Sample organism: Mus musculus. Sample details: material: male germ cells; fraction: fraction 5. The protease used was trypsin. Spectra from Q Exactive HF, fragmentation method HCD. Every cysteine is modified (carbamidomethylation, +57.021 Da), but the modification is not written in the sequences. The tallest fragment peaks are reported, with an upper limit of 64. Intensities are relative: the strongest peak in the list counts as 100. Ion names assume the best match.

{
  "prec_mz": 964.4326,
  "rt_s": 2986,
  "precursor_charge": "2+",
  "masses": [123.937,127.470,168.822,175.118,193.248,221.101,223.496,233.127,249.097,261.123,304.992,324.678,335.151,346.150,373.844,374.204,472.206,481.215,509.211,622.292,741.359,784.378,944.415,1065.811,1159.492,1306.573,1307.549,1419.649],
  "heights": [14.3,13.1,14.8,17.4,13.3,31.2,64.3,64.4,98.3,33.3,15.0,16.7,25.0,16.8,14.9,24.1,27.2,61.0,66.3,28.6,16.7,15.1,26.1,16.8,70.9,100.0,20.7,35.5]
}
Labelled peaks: {"175.118": "y1", "335.151": "y2", "472.206": "y3", "784.378": "y6", "944.415": "y7", "1159.492": "y9", "1306.573": "y10", "1419.649": "y11", "249.097": "b2", "346.150": "b3", "509.211": "b4", "622.292": "b5", "221.101": "a2", "481.215": "a4", "233.127": "internal-PY-CO", "261.123": "internal-PY", "374.204": "internal-PYL"}
Candidate peptides:
  [-17.0265]-QHPYLFSQCQAIHCR	very strong, 99%
Molecular formula: C84H122N26O23S2; Mass error: -5.8 ppm; Backbone bonds with an ion: 10 of 14; From protein: Leukotriene A-4 hydrolase (Lta4h, P24527); Protein positions: 128-142; Taxon: Mus musculus